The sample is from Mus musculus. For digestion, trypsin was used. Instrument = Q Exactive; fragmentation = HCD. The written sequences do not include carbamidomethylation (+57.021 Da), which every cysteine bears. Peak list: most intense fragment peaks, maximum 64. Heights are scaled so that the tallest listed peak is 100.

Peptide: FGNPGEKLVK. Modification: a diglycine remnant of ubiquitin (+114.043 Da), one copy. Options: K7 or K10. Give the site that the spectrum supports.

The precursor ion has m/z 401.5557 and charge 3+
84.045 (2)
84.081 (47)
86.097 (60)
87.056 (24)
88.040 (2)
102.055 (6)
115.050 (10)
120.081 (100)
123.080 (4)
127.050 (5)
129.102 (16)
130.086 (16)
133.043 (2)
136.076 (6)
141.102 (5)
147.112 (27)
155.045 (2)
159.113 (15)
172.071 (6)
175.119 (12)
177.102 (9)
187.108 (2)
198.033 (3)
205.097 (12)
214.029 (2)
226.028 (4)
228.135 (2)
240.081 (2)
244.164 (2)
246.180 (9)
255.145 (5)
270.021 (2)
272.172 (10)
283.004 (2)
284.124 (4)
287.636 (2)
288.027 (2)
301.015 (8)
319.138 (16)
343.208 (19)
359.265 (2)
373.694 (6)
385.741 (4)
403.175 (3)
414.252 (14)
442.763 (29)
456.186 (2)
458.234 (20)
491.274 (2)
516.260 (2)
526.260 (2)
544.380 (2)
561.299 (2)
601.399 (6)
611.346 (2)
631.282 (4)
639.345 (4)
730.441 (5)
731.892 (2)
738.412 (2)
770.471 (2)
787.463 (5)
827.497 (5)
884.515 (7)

The modification resides on K7; written in full, FGNPGEK[GG]LVK. K7, not K10, is consistent with y1 at 147.112, y2 at 246.180 and y3 at 359.265.

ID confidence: 99%
Peak assignments:
imm. E-H2O	84.045
imm. K-NH3	84.081
imm. L/I	86.097
imm. N	87.056
imm. E	102.055
imm. F	120.081
y1-H2O	129.102
y1-NH3	130.086
y1	147.112
GN internal	172.071
a2	177.102
b2	205.097
y2	246.180
PGE internal	284.124
b3	319.138
y3	359.265
y7(2+)	442.763
b5-NH3	456.186
y8-NH3(2+)	491.274
PGEK[GG] internal	526.260
y4	601.399
PGEK[GG]L internal	639.345
y5	730.441
PGEK[GG]LV internal	738.412
y6	787.463
y7	884.515